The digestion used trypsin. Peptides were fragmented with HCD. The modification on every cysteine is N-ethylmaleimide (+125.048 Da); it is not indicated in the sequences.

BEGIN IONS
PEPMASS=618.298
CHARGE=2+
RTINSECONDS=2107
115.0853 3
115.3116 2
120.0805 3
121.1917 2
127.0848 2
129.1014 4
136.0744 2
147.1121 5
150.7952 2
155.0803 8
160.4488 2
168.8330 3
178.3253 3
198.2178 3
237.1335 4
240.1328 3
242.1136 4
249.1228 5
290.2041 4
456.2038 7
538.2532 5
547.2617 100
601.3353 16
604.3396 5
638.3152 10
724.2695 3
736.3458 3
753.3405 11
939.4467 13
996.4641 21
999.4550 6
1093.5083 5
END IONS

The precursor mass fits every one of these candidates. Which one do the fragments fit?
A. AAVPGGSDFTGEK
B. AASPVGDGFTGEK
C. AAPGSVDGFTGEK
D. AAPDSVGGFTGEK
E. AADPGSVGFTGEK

Candidate C: AAPGSVDGFTGEK. Matches among the b and y ions: 3 for A, 5 for B, 8 for C, 6 for D and 4 for E.

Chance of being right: 0.99
Fragment annotation: 115.0853 [a2]; 120.0805 [immonium F]; 127.0848 [int(PG-CO)]; 129.1014 [y1-H2O]; 147.1121 [y1]; 155.0803 [int(PG)]; 240.1328 [b3]; 242.1136 [int(PGS)]; 249.1228 [int(FT)]; 538.2532 [y11-H2O++]; 547.2617 [y11++]; 638.3152 [y6]; 753.3405 [y7]; 939.4467 [y9]; 996.4641 [y10]; 1093.5083 [y11]